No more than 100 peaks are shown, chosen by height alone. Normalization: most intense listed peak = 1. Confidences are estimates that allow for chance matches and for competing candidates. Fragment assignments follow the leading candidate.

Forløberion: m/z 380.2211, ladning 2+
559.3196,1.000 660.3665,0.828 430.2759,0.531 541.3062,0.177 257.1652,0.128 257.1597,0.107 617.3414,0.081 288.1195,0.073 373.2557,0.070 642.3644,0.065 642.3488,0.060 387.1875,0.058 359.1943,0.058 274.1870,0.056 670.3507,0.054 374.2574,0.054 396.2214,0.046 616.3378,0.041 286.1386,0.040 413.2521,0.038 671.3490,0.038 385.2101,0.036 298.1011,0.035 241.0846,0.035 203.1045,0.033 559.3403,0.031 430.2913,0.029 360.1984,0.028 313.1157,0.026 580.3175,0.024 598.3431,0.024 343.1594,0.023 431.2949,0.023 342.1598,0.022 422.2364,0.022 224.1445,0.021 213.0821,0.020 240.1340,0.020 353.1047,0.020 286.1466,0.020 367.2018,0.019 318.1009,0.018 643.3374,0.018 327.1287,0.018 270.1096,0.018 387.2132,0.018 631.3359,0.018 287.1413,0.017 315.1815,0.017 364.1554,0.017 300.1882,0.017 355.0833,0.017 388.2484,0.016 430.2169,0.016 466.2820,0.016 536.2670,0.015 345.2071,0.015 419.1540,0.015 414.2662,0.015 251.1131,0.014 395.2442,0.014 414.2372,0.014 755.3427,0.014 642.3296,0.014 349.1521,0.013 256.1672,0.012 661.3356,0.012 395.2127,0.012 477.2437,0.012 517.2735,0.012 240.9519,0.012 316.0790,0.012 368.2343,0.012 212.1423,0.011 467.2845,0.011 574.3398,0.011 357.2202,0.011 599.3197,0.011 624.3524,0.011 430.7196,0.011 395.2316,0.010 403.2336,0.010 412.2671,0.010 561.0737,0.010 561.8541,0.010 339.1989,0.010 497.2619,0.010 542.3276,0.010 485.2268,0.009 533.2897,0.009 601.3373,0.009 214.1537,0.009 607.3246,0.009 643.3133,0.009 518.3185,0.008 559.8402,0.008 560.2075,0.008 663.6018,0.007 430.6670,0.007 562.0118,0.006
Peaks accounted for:
y2	274.1870
y3	373.2557
y4	430.2759
y5	559.3196
y6	660.3665
b4	387.1875
y2-NH3	257.1597
y4-H2O	412.2671
y4-NH3	413.2521
y5-H2O	541.3062
y6-NH3	643.3374
a4	359.1943
GVV internal	256.1672
TEG-H2O internal	270.1096
EGV internal	286.1386
TEG internal	288.1195
EGVV internal	385.2101
EGV internal 13C	287.1413
a4 13C	360.1984
Likeliest peptide: VTEGVVR
Conf.: secure
Modified residues: none
Formula: C32H58N10O11
Monoisotopic mass: 758.4287 Da
Precursor error: -1.3 ppm
Bonds covered: 5 of 6
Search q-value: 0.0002
Protein: Translation initiation factor IF-2 (infB, Q9AC25)
Residues: 935-941
Taxon: Caulobacter vibrioides
Stretches of unproven order: V6-R7

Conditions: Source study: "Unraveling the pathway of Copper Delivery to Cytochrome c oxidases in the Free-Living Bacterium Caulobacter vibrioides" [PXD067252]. Species sampled: Caulobacter vibrioides NA1000. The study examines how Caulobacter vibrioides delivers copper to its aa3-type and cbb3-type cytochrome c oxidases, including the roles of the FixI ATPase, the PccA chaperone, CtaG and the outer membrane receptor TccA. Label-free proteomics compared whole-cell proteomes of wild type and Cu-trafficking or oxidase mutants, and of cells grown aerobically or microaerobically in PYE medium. Conditions of this sample: strain: NA1000; material: whole cells. Digest: trypsin. The data come from timsTOF Pro.